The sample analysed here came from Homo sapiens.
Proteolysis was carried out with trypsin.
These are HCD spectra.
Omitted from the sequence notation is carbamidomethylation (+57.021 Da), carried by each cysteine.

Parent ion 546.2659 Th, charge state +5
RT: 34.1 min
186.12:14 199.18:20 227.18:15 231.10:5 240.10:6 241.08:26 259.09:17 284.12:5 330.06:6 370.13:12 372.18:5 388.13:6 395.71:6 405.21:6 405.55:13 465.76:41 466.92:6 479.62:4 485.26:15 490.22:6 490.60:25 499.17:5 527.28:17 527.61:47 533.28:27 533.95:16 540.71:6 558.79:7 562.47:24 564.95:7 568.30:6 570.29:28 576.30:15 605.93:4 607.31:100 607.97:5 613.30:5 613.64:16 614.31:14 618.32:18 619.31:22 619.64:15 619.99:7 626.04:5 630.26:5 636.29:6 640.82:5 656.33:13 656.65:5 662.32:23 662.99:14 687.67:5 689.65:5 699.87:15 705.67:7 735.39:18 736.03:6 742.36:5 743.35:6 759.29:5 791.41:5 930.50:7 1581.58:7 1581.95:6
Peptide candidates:
1. ILEQ[Deamidated]EEEEEQAGKPGEPSKKEEGR: fairly confident
Mods: deamidation on Q4
Precursor error: +1.8 ppm
Share of listed intensity explained: 58%
Bond coverage: 14 of 23
Organism: Homo sapiens
Fragment assignments:
  186.12 int GK
  199.18 a2
  227.18 b2
  231.10 int EQ[Deamidated]-CO
  241.08 int EQ[Deamidated]-H2O
  259.09 int EQ[Deamidated]
  370.13 int EQ[Deamidated]E-H2O
  372.18 int LEQ[Deamidated]
  388.13 int EQ[Deamidated]E
  405.21 y11^3
  465.76 y8^2
  466.92 y13^3
  485.26 b4
  490.22 y4
  490.60 y14^3
  533.28 y15^3
  558.79 y10^2
  576.30 y16^3
  607.31 y11^2
  614.31 b5
  618.32 y5
  619.31 y17^3
  662.32 y18^3
  699.87 y13^2
  735.39 y14^2
  743.35 b6
  930.50 y8